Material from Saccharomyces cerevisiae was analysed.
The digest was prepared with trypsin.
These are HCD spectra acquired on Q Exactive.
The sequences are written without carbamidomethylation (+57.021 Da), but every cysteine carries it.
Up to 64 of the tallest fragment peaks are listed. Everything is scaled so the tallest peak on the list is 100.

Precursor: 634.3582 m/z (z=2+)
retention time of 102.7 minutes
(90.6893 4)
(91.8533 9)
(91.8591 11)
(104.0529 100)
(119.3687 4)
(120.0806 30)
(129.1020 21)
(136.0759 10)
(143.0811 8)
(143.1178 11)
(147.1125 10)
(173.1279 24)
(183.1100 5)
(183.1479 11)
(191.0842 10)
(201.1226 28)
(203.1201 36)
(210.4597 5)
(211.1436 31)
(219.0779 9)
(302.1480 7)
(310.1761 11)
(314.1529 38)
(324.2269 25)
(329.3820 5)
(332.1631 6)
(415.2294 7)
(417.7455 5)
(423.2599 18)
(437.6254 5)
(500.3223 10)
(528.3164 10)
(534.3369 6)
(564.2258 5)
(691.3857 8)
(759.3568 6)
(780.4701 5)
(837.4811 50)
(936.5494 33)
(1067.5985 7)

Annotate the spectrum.
* 104.0529 = immonium M
* 837.4811 = y(7)
* 314.1529 = b(3)-18
* 936.5494 = y(8)
* 211.1436 = int. PL
* 120.0806 = immonium F
* 201.1226 = b(2)
* 324.2269 = int. PLL
* 173.1279 = a(2)
* 129.1020 = y(1)-18
* 423.2599 = y(3)
* 310.1761 = y(2)
* 183.1479 = int. PL-28
* 147.1125 = y(1)
* 136.0759 = immonium Y
* 191.0842 = int. SM-28
* 219.0779 = int. SM
* 1067.5985 = y(9)
* 302.1480 = int. GFP
* 332.1631 = b(3)
* 780.4701 = y(6)
* 183.1100 = b(2)-18

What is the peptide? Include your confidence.
LSMVGFPLLYK (prob. 0.99)

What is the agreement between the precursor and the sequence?
The error is -2.2 ppm relative to the theoretical m/z of 634.3596.

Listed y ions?
y1, y2, y3, y6, y7, y8 and y9.